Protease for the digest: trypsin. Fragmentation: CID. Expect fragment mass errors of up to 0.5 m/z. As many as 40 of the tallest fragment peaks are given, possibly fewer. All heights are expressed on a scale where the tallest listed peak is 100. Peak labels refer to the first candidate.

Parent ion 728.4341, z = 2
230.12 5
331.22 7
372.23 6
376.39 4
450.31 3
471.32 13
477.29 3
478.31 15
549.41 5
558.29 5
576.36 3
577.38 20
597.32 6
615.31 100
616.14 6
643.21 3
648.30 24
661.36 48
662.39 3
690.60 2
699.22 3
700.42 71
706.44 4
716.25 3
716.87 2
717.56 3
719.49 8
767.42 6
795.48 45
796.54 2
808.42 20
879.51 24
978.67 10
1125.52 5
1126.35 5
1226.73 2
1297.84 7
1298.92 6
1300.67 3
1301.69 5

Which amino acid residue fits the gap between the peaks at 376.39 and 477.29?
Taking the difference yields 100.90, in agreement with threonine (T), residue mass 101.05.

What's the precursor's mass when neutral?
1454.854 Da, the result of (m/z minus 1.00728) times 2.

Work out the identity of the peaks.
376.39: y1+ +K[+229.1629]; 477.29: y2+ +T; 661.36: y4+ +PS; 808.42: y5+ +F; 879.51: y6+ +A; 978.67: y7+ +V; 1125.52: y8+ +F; 331.22: b1+ +[+229.1629]-T; 478.31: b2+ +F; 577.38: b3+ +V; 648.30: b4+ +A; 795.48: b5+ +F; 450.31: a2+; 549.41: a3+; 767.42: a5+; 719.49: precursor-H2O++; 662.39: y4+ iso1; 796.54: b5+ iso1

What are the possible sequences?
  [+229.1629]-TFVAFPSTK[+229.1629] | almost certain

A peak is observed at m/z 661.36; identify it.
m/z 661.36 is due to y4+, that is, the last 4 residues (PSTK), charge 1+.